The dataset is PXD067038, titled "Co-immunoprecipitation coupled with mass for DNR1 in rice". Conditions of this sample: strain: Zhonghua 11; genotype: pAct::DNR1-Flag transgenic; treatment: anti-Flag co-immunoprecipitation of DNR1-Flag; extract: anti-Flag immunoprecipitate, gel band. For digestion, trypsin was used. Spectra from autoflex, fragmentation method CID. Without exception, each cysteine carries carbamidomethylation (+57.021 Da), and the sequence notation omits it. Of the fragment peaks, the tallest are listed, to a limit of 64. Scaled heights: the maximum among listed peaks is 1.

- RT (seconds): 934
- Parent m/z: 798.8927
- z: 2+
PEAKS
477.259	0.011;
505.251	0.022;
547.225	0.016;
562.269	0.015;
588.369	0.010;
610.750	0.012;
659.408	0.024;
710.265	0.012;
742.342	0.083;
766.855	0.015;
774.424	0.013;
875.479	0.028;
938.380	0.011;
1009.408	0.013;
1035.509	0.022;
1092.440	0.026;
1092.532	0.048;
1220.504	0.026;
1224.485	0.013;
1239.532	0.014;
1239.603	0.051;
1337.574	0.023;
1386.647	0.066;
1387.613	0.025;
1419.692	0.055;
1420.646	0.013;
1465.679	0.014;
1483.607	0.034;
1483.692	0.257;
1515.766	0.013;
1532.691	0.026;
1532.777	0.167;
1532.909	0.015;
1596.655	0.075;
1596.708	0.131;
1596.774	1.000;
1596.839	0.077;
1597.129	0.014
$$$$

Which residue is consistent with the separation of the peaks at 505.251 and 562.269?
With a residue mass of 57.021, glycine (G) matches the gap of 57.018.

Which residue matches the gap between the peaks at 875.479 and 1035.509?
The residue matching the gap of 160.030 is cysteine (C) with carbamidomethylation, residue mass 160.031.

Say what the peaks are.
b4 505.25, b5 562.27, y5 588.37, y6 659.41, int PM(+15.99)FGCT 710.27, y13^2+ 742.34, y7 774.42, y8 875.48, b8 938.38, b9 1009.41, y9 1035.51, b10-H2O 1092.44, y10 1092.53, b11-H2O 1220.50, y11 1239.60, b12 1337.57, y12 1386.65, y13-CH4SO 1419.69, y13-H2O 1465.68, y13 1483.69, precursor 1596.77

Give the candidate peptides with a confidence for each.
LPM(+15.99)FGCTDATQVLK - 99%